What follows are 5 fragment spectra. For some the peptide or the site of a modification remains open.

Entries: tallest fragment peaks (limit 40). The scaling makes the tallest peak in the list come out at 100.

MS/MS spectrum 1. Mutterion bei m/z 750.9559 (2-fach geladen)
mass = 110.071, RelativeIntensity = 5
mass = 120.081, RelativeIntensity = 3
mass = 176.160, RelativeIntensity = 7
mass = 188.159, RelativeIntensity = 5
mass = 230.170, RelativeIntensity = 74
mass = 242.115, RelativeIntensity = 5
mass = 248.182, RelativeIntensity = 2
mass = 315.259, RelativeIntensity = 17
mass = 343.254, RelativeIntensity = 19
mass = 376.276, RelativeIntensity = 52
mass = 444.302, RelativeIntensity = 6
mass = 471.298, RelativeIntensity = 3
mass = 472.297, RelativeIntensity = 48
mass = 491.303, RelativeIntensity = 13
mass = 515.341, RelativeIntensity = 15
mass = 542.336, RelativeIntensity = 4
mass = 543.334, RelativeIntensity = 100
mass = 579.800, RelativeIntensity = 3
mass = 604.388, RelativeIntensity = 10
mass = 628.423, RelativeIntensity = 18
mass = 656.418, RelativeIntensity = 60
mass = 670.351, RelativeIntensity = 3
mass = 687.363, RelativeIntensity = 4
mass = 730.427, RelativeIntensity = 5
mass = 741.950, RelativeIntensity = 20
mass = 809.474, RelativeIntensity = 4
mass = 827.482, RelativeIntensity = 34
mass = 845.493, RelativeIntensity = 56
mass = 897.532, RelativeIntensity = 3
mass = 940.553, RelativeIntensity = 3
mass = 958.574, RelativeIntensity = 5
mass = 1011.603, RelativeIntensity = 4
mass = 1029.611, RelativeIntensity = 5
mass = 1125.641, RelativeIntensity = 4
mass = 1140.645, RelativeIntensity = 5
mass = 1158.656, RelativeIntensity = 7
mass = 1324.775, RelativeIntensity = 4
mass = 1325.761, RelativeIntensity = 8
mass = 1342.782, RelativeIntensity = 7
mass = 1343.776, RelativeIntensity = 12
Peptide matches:
- (+229.16)-IEAIP(+15.99)QIDK(+229.16) 70%
What each peak is:
mass = 110.071, RelativeIntensity = 5, annotation = none
mass = 120.081, RelativeIntensity = 3, annotation = none
mass = 176.160, RelativeIntensity = 7, annotation = none
mass = 188.159, RelativeIntensity = 5, annotation = none
mass = 230.170, RelativeIntensity = 74, annotation = whole tag
mass = 242.115, RelativeIntensity = 5, annotation = int P(+15.99)Q
mass = 248.182, RelativeIntensity = 2, annotation = none
mass = 315.259, RelativeIntensity = 17, annotation = a1
mass = 343.254, RelativeIntensity = 19, annotation = b1
mass = 376.276, RelativeIntensity = 52, annotation = y1
mass = 444.302, RelativeIntensity = 6, annotation = a2
mass = 471.298, RelativeIntensity = 3, annotation = none
mass = 472.297, RelativeIntensity = 48, annotation = b2
mass = 491.303, RelativeIntensity = 13, annotation = y2
mass = 515.341, RelativeIntensity = 15, annotation = a3
mass = 542.336, RelativeIntensity = 4, annotation = none
mass = 543.334, RelativeIntensity = 100, annotation = b3
mass = 579.800, RelativeIntensity = 3, annotation = none
mass = 604.388, RelativeIntensity = 10, annotation = y3
mass = 628.423, RelativeIntensity = 18, annotation = a4
mass = 656.418, RelativeIntensity = 60, annotation = b4
mass = 670.351, RelativeIntensity = 3, annotation = none
mass = 687.363, RelativeIntensity = 4, annotation = none
mass = 730.427, RelativeIntensity = 5, annotation = none
mass = 741.950, RelativeIntensity = 20, annotation = precursor-H2O^2
mass = 809.474, RelativeIntensity = 4, annotation = none
mass = 827.482, RelativeIntensity = 34, annotation = y5-H2O
mass = 845.493, RelativeIntensity = 56, annotation = y5
mass = 897.532, RelativeIntensity = 3, annotation = b6
mass = 940.553, RelativeIntensity = 3, annotation = none
mass = 958.574, RelativeIntensity = 5, annotation = y6
mass = 1011.603, RelativeIntensity = 4, annotation = y7-H2O
mass = 1029.611, RelativeIntensity = 5, annotation = y7
mass = 1125.641, RelativeIntensity = 4, annotation = b8
mass = 1140.645, RelativeIntensity = 5, annotation = y8-H2O
mass = 1158.656, RelativeIntensity = 7, annotation = y8
mass = 1324.775, RelativeIntensity = 4, annotation = none
mass = 1325.761, RelativeIntensity = 8, annotation = none
mass = 1342.782, RelativeIntensity = 7, annotation = none
mass = 1343.776, RelativeIntensity = 12, annotation = none

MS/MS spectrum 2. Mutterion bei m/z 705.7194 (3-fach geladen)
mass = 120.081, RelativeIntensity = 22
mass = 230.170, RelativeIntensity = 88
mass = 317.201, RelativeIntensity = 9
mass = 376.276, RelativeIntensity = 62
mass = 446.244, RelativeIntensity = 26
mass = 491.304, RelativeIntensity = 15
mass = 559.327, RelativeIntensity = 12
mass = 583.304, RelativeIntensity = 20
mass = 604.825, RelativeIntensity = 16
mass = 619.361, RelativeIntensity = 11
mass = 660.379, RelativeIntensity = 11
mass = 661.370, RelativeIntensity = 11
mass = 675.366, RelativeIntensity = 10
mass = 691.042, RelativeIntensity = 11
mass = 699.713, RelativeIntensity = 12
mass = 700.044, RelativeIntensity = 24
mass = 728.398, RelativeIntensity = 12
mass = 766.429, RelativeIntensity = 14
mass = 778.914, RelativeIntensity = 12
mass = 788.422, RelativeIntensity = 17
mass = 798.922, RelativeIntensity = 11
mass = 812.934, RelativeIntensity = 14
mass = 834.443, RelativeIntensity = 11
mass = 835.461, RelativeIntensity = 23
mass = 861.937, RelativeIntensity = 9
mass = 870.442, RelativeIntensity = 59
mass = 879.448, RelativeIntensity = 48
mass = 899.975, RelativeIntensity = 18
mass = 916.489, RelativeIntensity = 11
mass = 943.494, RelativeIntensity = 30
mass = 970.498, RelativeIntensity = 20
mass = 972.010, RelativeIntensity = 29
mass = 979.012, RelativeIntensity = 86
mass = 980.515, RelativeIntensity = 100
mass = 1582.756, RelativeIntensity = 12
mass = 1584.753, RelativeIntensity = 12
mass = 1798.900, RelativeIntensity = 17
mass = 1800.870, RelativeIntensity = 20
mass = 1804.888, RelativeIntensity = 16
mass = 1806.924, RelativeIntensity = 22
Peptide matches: no confident match

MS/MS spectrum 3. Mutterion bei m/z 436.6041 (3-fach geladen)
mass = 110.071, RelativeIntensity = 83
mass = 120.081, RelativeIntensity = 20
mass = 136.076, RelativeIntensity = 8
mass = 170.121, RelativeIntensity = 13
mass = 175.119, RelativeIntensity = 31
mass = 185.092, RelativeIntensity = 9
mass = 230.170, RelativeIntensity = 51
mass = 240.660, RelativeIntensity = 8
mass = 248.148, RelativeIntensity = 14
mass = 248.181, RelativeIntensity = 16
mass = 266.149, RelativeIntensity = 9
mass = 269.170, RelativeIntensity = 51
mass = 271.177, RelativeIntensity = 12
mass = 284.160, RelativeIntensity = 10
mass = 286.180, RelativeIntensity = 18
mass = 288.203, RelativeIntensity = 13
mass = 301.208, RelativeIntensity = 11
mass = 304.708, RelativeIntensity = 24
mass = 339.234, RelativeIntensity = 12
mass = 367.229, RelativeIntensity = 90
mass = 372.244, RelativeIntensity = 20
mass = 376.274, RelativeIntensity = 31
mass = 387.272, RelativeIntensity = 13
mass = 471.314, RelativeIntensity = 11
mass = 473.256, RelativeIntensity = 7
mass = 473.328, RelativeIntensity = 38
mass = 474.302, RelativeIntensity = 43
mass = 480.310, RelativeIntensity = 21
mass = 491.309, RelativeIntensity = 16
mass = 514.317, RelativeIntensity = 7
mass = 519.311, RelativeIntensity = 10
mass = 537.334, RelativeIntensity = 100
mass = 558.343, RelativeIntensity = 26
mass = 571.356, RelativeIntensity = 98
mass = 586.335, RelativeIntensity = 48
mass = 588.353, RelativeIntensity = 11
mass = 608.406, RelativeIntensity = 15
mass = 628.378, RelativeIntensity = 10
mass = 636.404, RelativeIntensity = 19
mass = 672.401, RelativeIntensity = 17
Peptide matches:
- (+229.16)-HLGVTPSVIR 99%
What each peak is:
mass = 110.071, RelativeIntensity = 83, annotation = imm H
mass = 120.081, RelativeIntensity = 20, annotation = none
mass = 136.076, RelativeIntensity = 8, annotation = none
mass = 170.121, RelativeIntensity = 13, annotation = none
mass = 175.119, RelativeIntensity = 31, annotation = y1
mass = 185.092, RelativeIntensity = 9, annotation = int PS
mass = 230.170, RelativeIntensity = 51, annotation = whole tag
mass = 240.660, RelativeIntensity = 8, annotation = b2^2
mass = 248.148, RelativeIntensity = 14, annotation = none
mass = 248.181, RelativeIntensity = 16, annotation = none
mass = 266.149, RelativeIntensity = 9, annotation = int PSV-H2O
mass = 269.170, RelativeIntensity = 51, annotation = b3^2
mass = 271.177, RelativeIntensity = 12, annotation = y2-NH3
mass = 284.160, RelativeIntensity = 10, annotation = int PSV
mass = 286.180, RelativeIntensity = 18, annotation = y5^2
mass = 288.203, RelativeIntensity = 13, annotation = y2
mass = 301.208, RelativeIntensity = 11, annotation = none
mass = 304.708, RelativeIntensity = 24, annotation = none
mass = 339.234, RelativeIntensity = 12, annotation = a1
mass = 367.229, RelativeIntensity = 90, annotation = b1
mass = 372.244, RelativeIntensity = 20, annotation = none
mass = 376.274, RelativeIntensity = 31, annotation = none
mass = 387.272, RelativeIntensity = 13, annotation = y3
mass = 471.314, RelativeIntensity = 11, annotation = none
mass = 473.256, RelativeIntensity = 7, annotation = none
mass = 473.328, RelativeIntensity = 38, annotation = none
mass = 474.302, RelativeIntensity = 43, annotation = y4
mass = 480.310, RelativeIntensity = 21, annotation = b2
mass = 491.309, RelativeIntensity = 16, annotation = none
mass = 514.317, RelativeIntensity = 7, annotation = none
mass = 519.311, RelativeIntensity = 10, annotation = none
mass = 537.334, RelativeIntensity = 100, annotation = b3
mass = 558.343, RelativeIntensity = 26, annotation = b9-H2O^2
mass = 571.356, RelativeIntensity = 98, annotation = y5
mass = 586.335, RelativeIntensity = 48, annotation = none
mass = 588.353, RelativeIntensity = 11, annotation = none
mass = 608.406, RelativeIntensity = 15, annotation = a4
mass = 628.378, RelativeIntensity = 10, annotation = none
mass = 636.404, RelativeIntensity = 19, annotation = b4
mass = 672.401, RelativeIntensity = 17, annotation = y6

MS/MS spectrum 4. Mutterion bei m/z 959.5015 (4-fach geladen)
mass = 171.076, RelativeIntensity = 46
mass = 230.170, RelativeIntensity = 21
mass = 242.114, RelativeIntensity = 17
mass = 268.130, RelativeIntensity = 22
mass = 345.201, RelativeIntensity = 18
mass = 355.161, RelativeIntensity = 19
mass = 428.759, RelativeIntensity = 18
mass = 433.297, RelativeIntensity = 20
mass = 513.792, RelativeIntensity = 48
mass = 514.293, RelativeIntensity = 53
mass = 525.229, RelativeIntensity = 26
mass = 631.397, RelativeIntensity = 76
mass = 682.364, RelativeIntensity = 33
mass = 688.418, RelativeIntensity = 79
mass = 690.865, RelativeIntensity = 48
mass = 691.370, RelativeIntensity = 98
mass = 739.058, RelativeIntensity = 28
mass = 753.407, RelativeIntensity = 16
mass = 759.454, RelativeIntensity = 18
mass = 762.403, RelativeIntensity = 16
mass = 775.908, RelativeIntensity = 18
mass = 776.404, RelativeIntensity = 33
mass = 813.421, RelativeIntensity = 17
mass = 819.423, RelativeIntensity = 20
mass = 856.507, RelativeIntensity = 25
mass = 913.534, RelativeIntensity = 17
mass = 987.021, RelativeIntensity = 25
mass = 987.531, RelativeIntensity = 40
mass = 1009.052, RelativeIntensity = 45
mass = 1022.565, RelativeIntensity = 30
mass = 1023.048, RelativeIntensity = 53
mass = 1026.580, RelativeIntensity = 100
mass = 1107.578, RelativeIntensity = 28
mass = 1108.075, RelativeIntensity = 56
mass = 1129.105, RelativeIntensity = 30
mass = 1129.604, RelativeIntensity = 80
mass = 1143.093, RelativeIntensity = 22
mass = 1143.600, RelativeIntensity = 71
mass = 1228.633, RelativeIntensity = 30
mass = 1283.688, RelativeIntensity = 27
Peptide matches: none found

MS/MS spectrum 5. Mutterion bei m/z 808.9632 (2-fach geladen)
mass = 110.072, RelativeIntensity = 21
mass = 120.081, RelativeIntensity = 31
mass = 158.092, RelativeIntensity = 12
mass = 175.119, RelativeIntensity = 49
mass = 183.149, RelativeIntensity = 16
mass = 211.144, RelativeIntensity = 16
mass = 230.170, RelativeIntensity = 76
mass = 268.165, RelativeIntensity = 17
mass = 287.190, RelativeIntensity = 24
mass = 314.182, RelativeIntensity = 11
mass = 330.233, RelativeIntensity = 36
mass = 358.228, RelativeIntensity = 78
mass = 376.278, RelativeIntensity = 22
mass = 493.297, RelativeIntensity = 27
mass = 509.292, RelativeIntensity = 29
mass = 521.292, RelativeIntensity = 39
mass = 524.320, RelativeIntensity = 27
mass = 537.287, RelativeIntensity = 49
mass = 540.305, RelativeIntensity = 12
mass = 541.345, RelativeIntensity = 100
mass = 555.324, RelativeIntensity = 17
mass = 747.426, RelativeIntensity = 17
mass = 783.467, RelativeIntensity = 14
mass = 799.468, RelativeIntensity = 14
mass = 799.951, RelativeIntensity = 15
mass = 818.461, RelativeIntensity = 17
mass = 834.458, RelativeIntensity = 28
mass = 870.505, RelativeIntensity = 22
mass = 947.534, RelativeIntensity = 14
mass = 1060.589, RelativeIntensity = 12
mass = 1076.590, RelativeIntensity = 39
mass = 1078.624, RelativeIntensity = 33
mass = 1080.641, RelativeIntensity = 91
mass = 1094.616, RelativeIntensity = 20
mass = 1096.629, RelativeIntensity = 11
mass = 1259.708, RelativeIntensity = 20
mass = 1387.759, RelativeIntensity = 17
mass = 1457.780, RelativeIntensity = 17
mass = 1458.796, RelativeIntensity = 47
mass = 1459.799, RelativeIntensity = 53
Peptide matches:
- (+229.16)-GAYP(+15.99)LSIEPIGVR 70%
What each peak is:
mass = 110.072, RelativeIntensity = 21, annotation = none
mass = 120.081, RelativeIntensity = 31, annotation = none
mass = 158.092, RelativeIntensity = 12, annotation = y1-NH3
mass = 175.119, RelativeIntensity = 49, annotation = y1
mass = 183.149, RelativeIntensity = 16, annotation = int PI-CO
mass = 211.144, RelativeIntensity = 16, annotation = int PI
mass = 230.170, RelativeIntensity = 76, annotation = whole tag
mass = 268.165, RelativeIntensity = 17, annotation = int PIG
mass = 287.190, RelativeIntensity = 24, annotation = b1
mass = 314.182, RelativeIntensity = 11, annotation = y3-NH3
mass = 330.233, RelativeIntensity = 36, annotation = a2
mass = 358.228, RelativeIntensity = 78, annotation = b2
mass = 376.278, RelativeIntensity = 22, annotation = none
mass = 493.297, RelativeIntensity = 27, annotation = a3
mass = 509.292, RelativeIntensity = 29, annotation = none
mass = 521.292, RelativeIntensity = 39, annotation = b3
mass = 524.320, RelativeIntensity = 27, annotation = y5-NH3
mass = 537.287, RelativeIntensity = 49, annotation = none
mass = 540.305, RelativeIntensity = 12, annotation = y10-NH3^2
mass = 541.345, RelativeIntensity = 100, annotation = y5
mass = 555.324, RelativeIntensity = 17, annotation = none
mass = 747.426, RelativeIntensity = 17, annotation = b5
mass = 783.467, RelativeIntensity = 14, annotation = y7
mass = 799.468, RelativeIntensity = 14, annotation = none
mass = 799.951, RelativeIntensity = 15, annotation = precursor-H2O^2
mass = 818.461, RelativeIntensity = 17, annotation = none
mass = 834.458, RelativeIntensity = 28, annotation = b6
mass = 870.505, RelativeIntensity = 22, annotation = y8
mass = 947.534, RelativeIntensity = 14, annotation = b7
mass = 1060.589, RelativeIntensity = 12, annotation = none
mass = 1076.590, RelativeIntensity = 39, annotation = b8
mass = 1078.624, RelativeIntensity = 33, annotation = y10-H2O
mass = 1080.641, RelativeIntensity = 91, annotation = none
mass = 1094.616, RelativeIntensity = 20, annotation = none
mass = 1096.629, RelativeIntensity = 11, annotation = y10
mass = 1259.708, RelativeIntensity = 20, annotation = y11
mass = 1387.759, RelativeIntensity = 17, annotation = none
mass = 1457.780, RelativeIntensity = 17, annotation = none
mass = 1458.796, RelativeIntensity = 47, annotation = none
mass = 1459.799, RelativeIntensity = 53, annotation = none

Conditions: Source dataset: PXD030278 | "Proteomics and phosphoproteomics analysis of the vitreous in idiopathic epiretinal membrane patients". The sample under study is from Homo sapiens. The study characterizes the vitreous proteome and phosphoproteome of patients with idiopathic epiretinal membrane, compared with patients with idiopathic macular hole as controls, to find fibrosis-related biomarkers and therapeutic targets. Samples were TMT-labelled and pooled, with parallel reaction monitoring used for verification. The sample: material: vitreous humor. Digestion was done with trypsin. Recorded with HCD fragmentation (instrument: Orbitrap Exploris 480).